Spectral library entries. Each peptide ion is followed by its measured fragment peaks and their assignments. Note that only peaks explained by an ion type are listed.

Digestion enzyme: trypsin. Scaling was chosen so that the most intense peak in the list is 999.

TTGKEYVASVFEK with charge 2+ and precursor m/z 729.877
120.081 330 imm(F)
129.102 999 y1-H2O
130.086 323 y1-NH3
136.076 231 imm(Y)
147.113 530 y1
186.124 556 internal GK
203.102 181 b2
258.144 228 y2-H2O
276.154 179 y2
423.223 289 y3
517.262 248 b5
600.317 153 y10^2+
609.327 167 y5
628.828 313 y11^2+
679.356 154 y12^2+
680.359 367 y6
761.421 121 y7-H2O
779.425 304 y7
942.491 430 y8
1071.534 445 y9
1256.652 169 y11
Estimated confidence: 0.99